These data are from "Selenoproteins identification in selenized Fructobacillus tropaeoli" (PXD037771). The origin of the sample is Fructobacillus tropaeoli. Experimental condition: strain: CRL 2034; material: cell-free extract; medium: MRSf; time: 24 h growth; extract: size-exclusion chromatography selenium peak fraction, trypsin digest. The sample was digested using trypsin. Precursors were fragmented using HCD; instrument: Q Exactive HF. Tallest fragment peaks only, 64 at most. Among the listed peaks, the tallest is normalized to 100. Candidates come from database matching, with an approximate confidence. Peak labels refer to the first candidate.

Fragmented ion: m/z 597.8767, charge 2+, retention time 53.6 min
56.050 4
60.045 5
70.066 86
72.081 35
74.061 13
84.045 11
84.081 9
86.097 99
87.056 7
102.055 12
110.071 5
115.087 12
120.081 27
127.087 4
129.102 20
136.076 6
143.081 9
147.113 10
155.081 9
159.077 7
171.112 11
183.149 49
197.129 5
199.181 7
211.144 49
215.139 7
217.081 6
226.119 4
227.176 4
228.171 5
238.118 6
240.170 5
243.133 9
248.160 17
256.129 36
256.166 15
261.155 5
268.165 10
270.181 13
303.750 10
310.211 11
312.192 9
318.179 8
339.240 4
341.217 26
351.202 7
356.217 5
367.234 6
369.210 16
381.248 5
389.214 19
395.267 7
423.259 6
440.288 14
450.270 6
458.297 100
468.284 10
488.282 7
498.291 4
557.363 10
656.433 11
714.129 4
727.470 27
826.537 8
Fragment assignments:
  147.11 y1
  248.16 y2
  458.30 y4
  557.36 y5
  656.43 y6
  727.47 y7
  826.54 y8
  159.08 b2
  256.13 b3
  369.21 b4
  468.28 b5
  129.10 y1-18
  440.29 y4-18
  238.12 b3-18
  351.20 b4-18
  450.27 b5-18
  74.06 a1
  341.22 a4
  127.09 GP-28 internal
  155.08 GP internal
  171.11 VA internal
  183.15 PL-28 internal
  197.13 VP internal
  211.14 PL internal
  215.14 LT internal
  268.17 GPL internal
  270.18 VAV internal
  310.21 PLV internal
  312.19 PLT internal
  367.23 GPLV internal
  381.25 PLVA internal
  70.07 imm(P)
  72.08 imm(V)
  84.08 imm(K-17)
  86.10 imm(L/I)
Shortlist:
1. TGPLVAVVPLTK (confidence 99%)
PTMs: none
Calculated monoisotopic mass: 1193.7384 Da
Error: +0.4 ppm
Matched intensity: 77%
Cleavages seen: 9 of 11
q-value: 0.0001
Source protein: Cys-tRNA(Pro)/Cys-tRNA(Cys) deacylase (ybaK, A0A3F3HHL6)
Location: 63-74
Organism: Fructobacillus tropaeoli
Stretches of unproven order: T1-G2, P9-L10